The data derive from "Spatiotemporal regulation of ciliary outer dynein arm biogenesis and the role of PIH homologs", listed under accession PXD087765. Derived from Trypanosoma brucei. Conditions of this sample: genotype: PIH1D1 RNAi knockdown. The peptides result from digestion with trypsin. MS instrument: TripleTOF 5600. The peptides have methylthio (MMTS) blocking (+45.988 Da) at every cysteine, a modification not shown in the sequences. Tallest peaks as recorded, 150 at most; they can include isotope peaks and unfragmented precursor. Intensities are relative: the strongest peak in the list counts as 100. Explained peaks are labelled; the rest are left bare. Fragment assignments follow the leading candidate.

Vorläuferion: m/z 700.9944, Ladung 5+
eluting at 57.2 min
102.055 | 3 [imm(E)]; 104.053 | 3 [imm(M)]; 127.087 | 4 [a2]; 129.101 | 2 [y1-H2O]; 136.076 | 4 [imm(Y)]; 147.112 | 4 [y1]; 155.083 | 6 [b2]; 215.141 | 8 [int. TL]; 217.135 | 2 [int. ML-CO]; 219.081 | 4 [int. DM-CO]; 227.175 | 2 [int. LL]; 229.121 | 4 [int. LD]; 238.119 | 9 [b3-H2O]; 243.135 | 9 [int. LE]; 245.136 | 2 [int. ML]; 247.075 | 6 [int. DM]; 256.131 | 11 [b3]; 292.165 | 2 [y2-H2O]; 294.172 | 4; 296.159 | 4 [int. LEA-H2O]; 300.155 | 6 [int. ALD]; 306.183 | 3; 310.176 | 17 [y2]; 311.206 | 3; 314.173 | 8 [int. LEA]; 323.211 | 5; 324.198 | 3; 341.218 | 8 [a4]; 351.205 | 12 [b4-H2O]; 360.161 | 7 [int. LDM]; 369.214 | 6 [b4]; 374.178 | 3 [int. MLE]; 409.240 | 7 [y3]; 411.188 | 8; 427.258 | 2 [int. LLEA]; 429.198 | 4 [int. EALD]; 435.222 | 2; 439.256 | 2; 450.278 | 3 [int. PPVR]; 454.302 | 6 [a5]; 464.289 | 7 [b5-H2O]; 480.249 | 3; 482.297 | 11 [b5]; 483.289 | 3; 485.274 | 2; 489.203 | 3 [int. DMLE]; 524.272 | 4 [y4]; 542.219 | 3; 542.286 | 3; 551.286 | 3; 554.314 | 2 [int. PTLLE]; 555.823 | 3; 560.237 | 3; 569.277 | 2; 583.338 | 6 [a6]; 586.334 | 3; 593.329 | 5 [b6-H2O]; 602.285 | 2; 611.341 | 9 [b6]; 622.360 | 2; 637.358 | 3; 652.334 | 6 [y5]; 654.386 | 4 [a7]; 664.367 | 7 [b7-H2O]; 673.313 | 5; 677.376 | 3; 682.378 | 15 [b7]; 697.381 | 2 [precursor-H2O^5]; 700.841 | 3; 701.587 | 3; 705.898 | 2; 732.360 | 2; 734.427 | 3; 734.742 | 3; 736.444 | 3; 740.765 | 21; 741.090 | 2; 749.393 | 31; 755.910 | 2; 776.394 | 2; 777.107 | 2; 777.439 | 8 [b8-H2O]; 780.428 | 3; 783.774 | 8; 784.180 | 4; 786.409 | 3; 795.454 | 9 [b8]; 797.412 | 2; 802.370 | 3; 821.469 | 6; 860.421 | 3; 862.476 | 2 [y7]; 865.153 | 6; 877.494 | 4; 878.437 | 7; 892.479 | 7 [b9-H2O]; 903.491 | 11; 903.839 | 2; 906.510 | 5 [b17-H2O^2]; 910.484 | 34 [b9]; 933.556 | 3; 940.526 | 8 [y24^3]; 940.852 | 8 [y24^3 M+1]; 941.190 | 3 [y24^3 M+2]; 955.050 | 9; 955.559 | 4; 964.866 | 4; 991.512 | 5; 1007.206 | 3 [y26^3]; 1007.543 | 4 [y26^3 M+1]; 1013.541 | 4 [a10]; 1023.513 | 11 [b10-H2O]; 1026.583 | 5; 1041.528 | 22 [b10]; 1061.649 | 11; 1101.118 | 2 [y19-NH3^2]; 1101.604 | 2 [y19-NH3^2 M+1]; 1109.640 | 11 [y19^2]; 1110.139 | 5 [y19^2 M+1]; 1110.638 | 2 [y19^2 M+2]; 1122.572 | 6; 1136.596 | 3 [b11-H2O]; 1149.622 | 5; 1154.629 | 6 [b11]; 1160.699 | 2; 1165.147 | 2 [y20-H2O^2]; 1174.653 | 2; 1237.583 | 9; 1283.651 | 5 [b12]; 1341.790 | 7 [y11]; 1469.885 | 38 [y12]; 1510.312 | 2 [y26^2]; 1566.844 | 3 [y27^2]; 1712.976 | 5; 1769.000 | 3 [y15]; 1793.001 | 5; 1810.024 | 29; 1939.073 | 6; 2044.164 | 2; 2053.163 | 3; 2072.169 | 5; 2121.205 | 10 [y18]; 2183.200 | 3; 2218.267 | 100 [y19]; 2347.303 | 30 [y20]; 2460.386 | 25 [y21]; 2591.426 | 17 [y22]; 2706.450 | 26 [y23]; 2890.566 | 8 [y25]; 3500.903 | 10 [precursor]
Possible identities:
1) GPTLLEALDMLEPPVRPSDKPLRLPLQDVYK [0.98]
Modified residues: none
Elemental formula: C159H262N40O46S
Error: +6.9 ppm
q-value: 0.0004
Observed mass: 3499.936 Da
Residues whose order the peaks leave open: G1-P2, P14-R16, P17-D19, P21-L24, P25-L26